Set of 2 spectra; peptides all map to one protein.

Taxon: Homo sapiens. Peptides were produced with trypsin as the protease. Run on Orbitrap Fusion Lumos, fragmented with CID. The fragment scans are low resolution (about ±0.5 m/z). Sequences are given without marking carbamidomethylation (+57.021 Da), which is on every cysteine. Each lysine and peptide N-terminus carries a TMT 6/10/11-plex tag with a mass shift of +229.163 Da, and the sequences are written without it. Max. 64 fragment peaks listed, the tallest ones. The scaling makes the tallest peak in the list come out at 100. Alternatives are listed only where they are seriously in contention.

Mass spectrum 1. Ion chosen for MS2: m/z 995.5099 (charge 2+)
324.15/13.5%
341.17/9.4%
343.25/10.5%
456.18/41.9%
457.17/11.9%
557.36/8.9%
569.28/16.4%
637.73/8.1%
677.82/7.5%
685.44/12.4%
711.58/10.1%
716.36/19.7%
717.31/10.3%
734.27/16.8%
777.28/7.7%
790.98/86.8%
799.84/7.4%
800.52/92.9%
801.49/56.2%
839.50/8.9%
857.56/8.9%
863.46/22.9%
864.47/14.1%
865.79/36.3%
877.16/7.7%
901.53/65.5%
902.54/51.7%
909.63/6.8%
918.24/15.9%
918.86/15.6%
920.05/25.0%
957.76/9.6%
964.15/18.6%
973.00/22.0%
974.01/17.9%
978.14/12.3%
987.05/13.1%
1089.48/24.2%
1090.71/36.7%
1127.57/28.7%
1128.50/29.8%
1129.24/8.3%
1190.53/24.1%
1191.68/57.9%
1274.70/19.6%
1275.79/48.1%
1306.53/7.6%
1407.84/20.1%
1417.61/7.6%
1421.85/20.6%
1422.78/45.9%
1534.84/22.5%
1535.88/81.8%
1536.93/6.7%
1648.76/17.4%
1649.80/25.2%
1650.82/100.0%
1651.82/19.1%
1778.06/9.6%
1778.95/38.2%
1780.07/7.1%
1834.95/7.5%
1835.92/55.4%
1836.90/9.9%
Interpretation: ILTQDTPEFFIDQGH [very high, 99%]
Peak annotations:
324.15/13.5% [y3-NH3]
341.17/9.4% [y3]
343.25/10.5% [b1]
456.18/41.9% [y4]
457.17/11.9% [y4 13C]
557.36/8.9% [b3]
569.28/16.4% [y5]
637.73/8.1% [none]
677.82/7.5% [none]
685.44/12.4% [b4]
711.58/10.1% [none]
716.36/19.7% [y6]
717.31/10.3% [y6 13C]
734.27/16.8% [none]
777.28/7.7% [none]
790.98/86.8% [none]
799.84/7.4% [none]
800.52/92.9% [b5]
801.49/56.2% [b5 13C]
839.50/8.9% [none]
857.56/8.9% [none]
863.46/22.9% [y7]
864.47/14.1% [y7 13C]
865.79/36.3% [none]
877.16/7.7% [none]
901.53/65.5% [b6]
902.54/51.7% [none]
909.63/6.8% [none]
918.24/15.9% [none]
918.86/15.6% [none]
920.05/25.0% [none]
957.76/9.6% [none]
964.15/18.6% [none]
973.00/22.0% [none]
974.01/17.9% [none]
978.14/12.3% [none]
987.05/13.1% [none]
1089.48/24.2% [y9]
1090.71/36.7% [none]
1127.57/28.7% [b8]
1128.50/29.8% [none]
1129.24/8.3% [none]
1190.53/24.1% [y10]
1191.68/57.9% [none]
1274.70/19.6% [b9]
1275.79/48.1% [none]
1306.53/7.6% [none]
1407.84/20.1% [none]
1417.61/7.6% [none]
1421.85/20.6% [b10]
1422.78/45.9% [none]
1534.84/22.5% [b11]
1535.88/81.8% [none]
1536.93/6.7% [none]
1648.76/17.4% [none]
1649.80/25.2% [b12]
1650.82/100.0% [none]
1651.82/19.1% [none]
1778.06/9.6% [b13]
1778.95/38.2% [none]
1780.07/7.1% [none]
1834.95/7.5% [b14]
1835.92/55.4% [none]
1836.90/9.9% [none]

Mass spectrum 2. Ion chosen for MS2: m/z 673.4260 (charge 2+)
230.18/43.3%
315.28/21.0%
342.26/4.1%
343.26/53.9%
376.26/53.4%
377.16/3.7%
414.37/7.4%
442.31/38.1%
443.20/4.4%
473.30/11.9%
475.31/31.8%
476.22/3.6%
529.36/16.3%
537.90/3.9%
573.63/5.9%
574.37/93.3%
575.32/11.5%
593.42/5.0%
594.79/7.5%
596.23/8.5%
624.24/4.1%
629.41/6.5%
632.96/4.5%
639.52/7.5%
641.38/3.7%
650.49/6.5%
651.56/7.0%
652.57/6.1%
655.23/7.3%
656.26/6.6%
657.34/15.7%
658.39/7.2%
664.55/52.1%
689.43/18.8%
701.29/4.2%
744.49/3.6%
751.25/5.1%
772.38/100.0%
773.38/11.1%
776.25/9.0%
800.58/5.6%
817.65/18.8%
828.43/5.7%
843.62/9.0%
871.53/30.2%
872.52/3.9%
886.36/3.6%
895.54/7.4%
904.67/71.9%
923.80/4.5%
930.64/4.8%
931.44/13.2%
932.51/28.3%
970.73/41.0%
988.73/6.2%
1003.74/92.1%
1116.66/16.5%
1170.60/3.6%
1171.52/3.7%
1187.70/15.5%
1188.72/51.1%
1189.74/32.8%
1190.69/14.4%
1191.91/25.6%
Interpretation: IVSQDVVK [very high, 99%]
Peak annotations:
230.18/43.3% [none]
315.28/21.0% [a1]
342.26/4.1% [none]
343.26/53.9% [b1]
376.26/53.4% [y1]
377.16/3.7% [y1 13C]
414.37/7.4% [a2]
442.31/38.1% [b2]
443.20/4.4% [b2 13C]
473.30/11.9% [none]
475.31/31.8% [y2]
476.22/3.6% [y2 13C]
529.36/16.3% [b3]
537.90/3.9% [none]
573.63/5.9% [none]
574.37/93.3% [y3]
575.32/11.5% [y3 13C]
593.42/5.0% [none]
594.79/7.5% [none]
596.23/8.5% [none]
624.24/4.1% [none]
629.41/6.5% [a4]
632.96/4.5% [none]
639.52/7.5% [b4-H2O]
641.38/3.7% [none]
650.49/6.5% [none]
651.56/7.0% [none]
652.57/6.1% [none]
655.23/7.3% [none]
656.26/6.6% [none]
657.34/15.7% [b4]
658.39/7.2% [b4 13C]
664.55/52.1% [prec-H2O++]
689.43/18.8% [y4]
701.29/4.2% [none]
744.49/3.6% [a5]
751.25/5.1% [none]
772.38/100.0% [b5]
773.38/11.1% [b5 13C]
776.25/9.0% [none]
800.58/5.6% [none]
817.65/18.8% [y5]
828.43/5.7% [none]
843.62/9.0% [none]
871.53/30.2% [b6]
872.52/3.9% [b6 13C]
886.36/3.6% [none]
895.54/7.4% [none]
904.67/71.9% [y6]
923.80/4.5% [none]
930.64/4.8% [none]
931.44/13.2% [none]
932.51/28.3% [none]
970.73/41.0% [none]
988.73/6.2% [none]
1003.74/92.1% [y7]
1116.66/16.5% [none]
1170.60/3.6% [none]
1171.52/3.7% [none]
1187.70/15.5% [none]
1188.72/51.1% [none]
1189.74/32.8% [none]
1190.69/14.4% [none]
1191.91/25.6% [none]

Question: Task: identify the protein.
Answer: BPI fold-containing family B member 1 (BPIFB1, Q8TDL5).

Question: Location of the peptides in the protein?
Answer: IVSQDVVK (283-290), ILTQDTPEFFIDQGH (340-354).

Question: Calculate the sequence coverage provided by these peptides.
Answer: Of the 484 residues in the protein, the peptides cover 23, or 5%.